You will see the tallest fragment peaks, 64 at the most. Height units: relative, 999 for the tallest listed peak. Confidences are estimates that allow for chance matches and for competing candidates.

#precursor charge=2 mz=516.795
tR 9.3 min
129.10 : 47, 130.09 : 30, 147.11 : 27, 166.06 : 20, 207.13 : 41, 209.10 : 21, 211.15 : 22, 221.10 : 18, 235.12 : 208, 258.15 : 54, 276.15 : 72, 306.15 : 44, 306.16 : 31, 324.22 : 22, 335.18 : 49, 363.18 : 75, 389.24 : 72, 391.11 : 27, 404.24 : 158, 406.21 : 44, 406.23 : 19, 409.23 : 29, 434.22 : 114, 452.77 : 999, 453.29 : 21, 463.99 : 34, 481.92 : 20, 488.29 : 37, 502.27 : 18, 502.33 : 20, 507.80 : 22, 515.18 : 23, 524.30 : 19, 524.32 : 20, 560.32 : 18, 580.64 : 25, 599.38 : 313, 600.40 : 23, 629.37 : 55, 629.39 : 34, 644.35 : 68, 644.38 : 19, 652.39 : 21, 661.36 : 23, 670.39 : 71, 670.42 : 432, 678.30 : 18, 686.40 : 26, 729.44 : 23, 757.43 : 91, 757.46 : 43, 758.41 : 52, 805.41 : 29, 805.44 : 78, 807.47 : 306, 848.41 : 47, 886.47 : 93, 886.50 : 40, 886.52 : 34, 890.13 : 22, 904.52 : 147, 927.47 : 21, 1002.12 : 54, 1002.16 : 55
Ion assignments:
ion	m/z
y1-H2O	129.10
y1-NH3	130.09
y1	147.11
internal-PH-CO	207.13
internal-HA	209.10
internal-PL	211.15
internal-PH	235.12
y2-H2O	258.15
y2	276.15
a4	335.18
b4	363.18
y3	389.24
y7 2+	404.24
b5	434.22
y8 2+	452.77
y9 2+	488.29
y4	502.33
prec-H2O 2+	507.80
y5	599.38
b7	644.35
y6-H2O	652.39
y6	670.42
a8	729.44
b8	757.43
y7	807.47
b9	886.47
y8-H2O	886.52
y8	904.52
Assignment: GAPHAPLLEK
Estimated confidence: 70%
Also possible: GAPHAPLIEK - 30%
Measured neutral mass: 1031.575 Da

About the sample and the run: The digestion used trypsin. What were the spectra measured on? Q Exactive HF.